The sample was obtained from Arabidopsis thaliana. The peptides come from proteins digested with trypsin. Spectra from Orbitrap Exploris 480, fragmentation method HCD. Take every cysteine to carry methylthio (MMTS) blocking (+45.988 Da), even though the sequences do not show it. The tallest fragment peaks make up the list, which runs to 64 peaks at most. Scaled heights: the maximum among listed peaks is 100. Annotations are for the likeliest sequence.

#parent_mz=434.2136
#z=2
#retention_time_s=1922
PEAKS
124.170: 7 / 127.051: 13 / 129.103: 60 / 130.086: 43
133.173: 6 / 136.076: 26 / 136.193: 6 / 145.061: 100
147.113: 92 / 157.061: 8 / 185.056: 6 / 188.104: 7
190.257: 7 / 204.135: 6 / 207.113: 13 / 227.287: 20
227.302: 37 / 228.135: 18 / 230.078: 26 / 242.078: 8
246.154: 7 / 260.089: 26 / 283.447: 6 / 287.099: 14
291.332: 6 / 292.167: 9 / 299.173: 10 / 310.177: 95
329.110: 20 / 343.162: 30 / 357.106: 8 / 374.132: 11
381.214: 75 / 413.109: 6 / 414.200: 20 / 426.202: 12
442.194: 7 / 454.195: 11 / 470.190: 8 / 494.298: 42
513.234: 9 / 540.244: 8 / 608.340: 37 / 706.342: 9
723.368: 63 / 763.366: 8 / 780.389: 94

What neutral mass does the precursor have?
The calculation (m/z − 1.00728) × 2 returns 866.413 Da.

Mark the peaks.
y1 +K at 147.113 | y2 +Y at 310.177 | y3 +A at 381.214 | y4 +L at 494.298 | y5 +N at 608.340 | y6 +D at 723.368 | y7 +G at 780.389 | b2 +SG at 145.061 | b3 +D at 260.089 | b4 +N at 374.132 | y1-H2O at 129.103 | y1-NH3 at 130.086 | y2-H2O at 292.167 | y6-NH3 at 706.342 | y7-NH3 at 763.366 | b2-H2O at 127.051 | b3-H2O at 242.078 | b4-NH3 at 357.106 | b5-NH3 at 470.190 | b6-H2O at 540.244 | internal-NL at 228.135 | internal-DN at 230.078 | internal-GDN at 287.099 | internal-NLA at 299.173 | internal-DNL at 343.162 | internal-DNLA at 414.200 | immonium Y at 136.076

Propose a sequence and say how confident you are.
SGDNLAYK, 0.99

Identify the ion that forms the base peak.
m/z 145.061, ion b2, the first 2 residues (SG), charge 1+.